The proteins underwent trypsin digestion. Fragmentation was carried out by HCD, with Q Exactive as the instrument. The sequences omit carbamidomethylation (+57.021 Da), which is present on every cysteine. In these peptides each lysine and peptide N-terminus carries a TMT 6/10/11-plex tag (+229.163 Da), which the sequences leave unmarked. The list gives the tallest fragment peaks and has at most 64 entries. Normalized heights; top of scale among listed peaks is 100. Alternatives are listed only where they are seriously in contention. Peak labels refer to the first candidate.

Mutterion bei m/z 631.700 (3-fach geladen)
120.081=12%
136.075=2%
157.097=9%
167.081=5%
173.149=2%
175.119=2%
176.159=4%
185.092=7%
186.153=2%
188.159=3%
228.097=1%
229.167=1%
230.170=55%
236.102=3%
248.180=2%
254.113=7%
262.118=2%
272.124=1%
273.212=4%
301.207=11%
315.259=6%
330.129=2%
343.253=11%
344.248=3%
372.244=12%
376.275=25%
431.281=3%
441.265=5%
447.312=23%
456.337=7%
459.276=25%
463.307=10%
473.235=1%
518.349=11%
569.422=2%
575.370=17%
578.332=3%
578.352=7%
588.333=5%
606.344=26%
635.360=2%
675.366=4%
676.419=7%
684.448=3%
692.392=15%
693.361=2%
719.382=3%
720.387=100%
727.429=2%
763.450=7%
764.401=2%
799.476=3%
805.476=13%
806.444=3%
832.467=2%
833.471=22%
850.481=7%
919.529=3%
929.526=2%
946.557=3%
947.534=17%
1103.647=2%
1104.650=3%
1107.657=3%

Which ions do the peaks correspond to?
120.081 -> Imm-F, 157.097 -> int PS-CO, 167.081 -> int PS-H2O, 185.092 -> int PS, 230.170 -> tag ion, 254.113 -> int PSS-H2O, 262.118 -> int FN, 272.124 -> int PSS, 273.212 -> a(1), 301.207 -> b(1), 344.248 -> a(2), 372.244 -> b(2), 376.275 -> y(1), 431.281 -> a(3), 441.265 -> b(3)-H2O, 447.312 -> y(2), 459.276 -> b(3), 518.349 -> y(3), 575.370 -> y(4), 578.352 -> y(10)-H2O 2+, 588.333 -> b(4)-H2O, 606.344 -> b(4), 676.419 -> y(5), 692.392 -> a(5), 720.387 -> b(5), 763.450 -> y(6), 805.476 -> a(6), 832.467 -> y(7)-H2O, 833.471 -> b(6), 850.481 -> y(7), 929.526 -> b(7)-NH3, 946.557 -> b(7), 947.534 -> y(8)

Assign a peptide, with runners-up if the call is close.
AASFNIIPSSTGAAK
Assignment confidence: near certain

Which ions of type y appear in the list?
y1, y2, y3, y4, y5, y6, y7 and y8.

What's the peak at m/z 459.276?
Identity of m/z 459.276: b(3) - the first 3 residues (AAS), charge 1+.

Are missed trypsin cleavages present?
Count: 0.

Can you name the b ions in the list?
b1, b2, b3, b4, b5, b6 and b7.